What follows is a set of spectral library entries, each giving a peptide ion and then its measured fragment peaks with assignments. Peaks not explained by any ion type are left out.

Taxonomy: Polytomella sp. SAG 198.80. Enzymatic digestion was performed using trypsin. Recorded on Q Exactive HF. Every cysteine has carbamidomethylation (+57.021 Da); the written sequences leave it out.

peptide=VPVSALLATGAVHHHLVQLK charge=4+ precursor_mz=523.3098
> 110.0711 / 10.8 <Imm-H>
> 129.1018 / 9.6 <y1-H2O>
> 169.1328 / 13.3 <a2>
> 197.1282 / 12.4 <b2>
> 260.1956 / 10.8 <y2>
> 284.1595 / 8.4 <PVS internal>
> 355.1956 / 28.2 <PVSA internal>
> 371.2279 / 23.7 <y3-NH3>
> 388.2550 / 9.9 <y3>
> 436.2540 / 10.3 <b5-H2O>
> 454.2633 / 21.2 <b5>
> 468.2803 / 63.4 <PVSAL internal>
> 506.2964 / 39.7 <y8++>
> 539.3535 / 18.5 <a6>
> 555.8282 / 17.3 <y9++>
> 567.3487 / 70.7 <b6>
> 581.3671 / 19.7 <PVSALL internal>
> 600.4107 / 14.2 <y5>
> 619.8568 / 87.2 <y11++>
> 670.3792 / 75.3 <y12++>
> 680.4346 / 18.5 <b7>
> 696.8907 / 19.2 <y13-H2O++>
> 697.3958 / 34.5 <y13-NH3++>
> 705.8967 / 67.7 <y13++>
> 737.4663 / 68.1 <y6>
> 874.5218 / 100.0 <y7>
> 1011.5974 / 27.0 <y8>
Probability: 99%

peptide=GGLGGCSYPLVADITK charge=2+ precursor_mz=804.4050
> 129.1016 / 1.2 <y1-H2O>
> 147.1120 / 1.2 <y1>
> 171.1117 / 1.1 <GL internal>
> 211.1430 / 2.4 <PL internal>
> 228.1326 / 1.5 <b3>
> 248.1590 / 3.6 <y2>
> 275.0771 / 1.4 <GGC internal>
> 285.1544 / 1.7 <b4>
> 310.2110 / 3.4 <PLV internal>
> 361.2428 / 3.0 <y3>
> 381.2478 / 2.0 <PLVA internal>
> 401.2023 / 1.4 <ADIT internal>
> 428.7585 / 1.3 <y8++>
> 476.2680 / 7.5 <y4>
> 484.1973 / 1.2 <b6-H2O>
> 496.2736 / 19.4 <PLVAD internal>
> 547.3057 / 20.9 <y5>
> 609.3570 / 3.8 <PLVADI internal>
> 646.3725 / 13.0 <y6>
> 734.2883 / 2.3 <b8-H2O>
> 759.4552 / 4.6 <y7>
> 856.5079 / 100.0 <y8>
> 1019.5674 / 25.4 <y9>
> 1106.5983 / 35.2 <y10>
> 1266.6165 / 16.2 <y11>
> 1323.6448 / 12.5 <y12>
> 1380.6790 / 19.2 <y13>
Probability: 99%